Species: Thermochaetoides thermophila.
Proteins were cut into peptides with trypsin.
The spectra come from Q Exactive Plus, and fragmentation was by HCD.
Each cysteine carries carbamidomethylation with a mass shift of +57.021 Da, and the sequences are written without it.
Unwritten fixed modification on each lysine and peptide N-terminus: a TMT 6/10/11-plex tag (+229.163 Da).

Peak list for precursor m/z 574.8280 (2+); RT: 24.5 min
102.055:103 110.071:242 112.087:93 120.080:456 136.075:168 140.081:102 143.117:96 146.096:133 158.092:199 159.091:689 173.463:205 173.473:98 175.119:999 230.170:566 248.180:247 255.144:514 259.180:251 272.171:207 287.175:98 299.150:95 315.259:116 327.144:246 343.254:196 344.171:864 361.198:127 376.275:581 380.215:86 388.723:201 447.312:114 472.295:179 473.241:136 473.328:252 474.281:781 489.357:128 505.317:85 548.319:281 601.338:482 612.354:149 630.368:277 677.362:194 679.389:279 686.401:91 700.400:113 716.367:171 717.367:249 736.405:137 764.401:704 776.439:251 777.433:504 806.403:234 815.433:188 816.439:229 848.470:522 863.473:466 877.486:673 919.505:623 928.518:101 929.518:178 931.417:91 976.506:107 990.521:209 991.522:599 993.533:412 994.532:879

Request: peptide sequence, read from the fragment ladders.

The precursor ion (m/z 574.8280, charge 2+) has a neutral mass of 1147.641 Da.

y ladder, read from the C-terminal end, beginning with water plus a proton (19.018):
y1 175.119: +156.101 = R
y2 272.171: +97.052 = P
y4 548.319: +276.148 = a gap consistent with L/I + Y
y5 677.362: +129.043 = E
y6 806.403: +129.041 = E
From the final y ion to the full peptide (MH+): 342.25 = L/I with the terminal +229.16

b series (read from the N-terminus; start 1.007, a proton):
b1 343.254: +342.247 = L/I with the terminal +229.16
b2 472.295: +129.041 = E
b3 601.338: +129.043 = E
b4 764.401: +163.063 = Y
b5 877.486: +113.085 = L/I
The gap from the last b ion to the whole peptide (MH+, less water) is 253.15, which corresponds to a gap consistent with P + R

With a calculated mass of 1147.644 Da, LEEYLPR is the matched peptide. The steps do not tell L from I, so the letters chosen there are not shown by the ladders.

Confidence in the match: high
Peaks accounted for:
102.055  E immonium
112.087  R-17 immonium
136.075  Y immonium
158.092  y1-17
175.119  y1
230.170  whole tag
255.144  y2-17
272.171  y2
315.259  a1
343.254  b1
472.295  b2
548.319  y4
601.338  b3
677.362  y5
736.405  a4
764.401  b4
806.403  y6
877.486  b5